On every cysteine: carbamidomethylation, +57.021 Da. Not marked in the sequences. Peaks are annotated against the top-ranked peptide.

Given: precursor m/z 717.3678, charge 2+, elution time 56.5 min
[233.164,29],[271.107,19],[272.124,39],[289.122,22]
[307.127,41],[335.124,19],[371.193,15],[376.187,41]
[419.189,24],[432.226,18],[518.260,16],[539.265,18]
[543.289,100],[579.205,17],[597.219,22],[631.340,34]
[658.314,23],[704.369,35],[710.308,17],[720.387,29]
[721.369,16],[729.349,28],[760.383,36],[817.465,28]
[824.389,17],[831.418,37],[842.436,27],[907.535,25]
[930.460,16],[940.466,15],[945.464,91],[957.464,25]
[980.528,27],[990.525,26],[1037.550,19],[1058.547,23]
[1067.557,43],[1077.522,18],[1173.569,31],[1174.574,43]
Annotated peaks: 419.19 y3 +EDR, 518.26 y4 +V, 631.34 y5 +L, 760.38 y6 +E, 831.42 y7 +A, 945.46 y8 +N, 1058.55 y9 +I, 1173.57 y10 +D, 376.19 b3 +LFD, 233.16 a2, 1174.57 y10 isotope
Top hit: LFDINAELVEDR (0.99)
Mods: none
Formula: C63H100N16O22
Calculated mass: 1432.7198 Da
Precursor mass error: +0.9 ppm
Share of listed intensity explained: 35%
Bonds covered: 8 of 11
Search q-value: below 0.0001
Observed mass: 1432.721 Da

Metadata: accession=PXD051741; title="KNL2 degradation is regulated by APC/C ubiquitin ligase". The sample comes from Arabidopsis thaliana. Conditions of this sample: extract: IgG bead affinity purification, in-gel tryptic digest. The proteins had been digested by trypsin. Mass spectrometer used: maXis.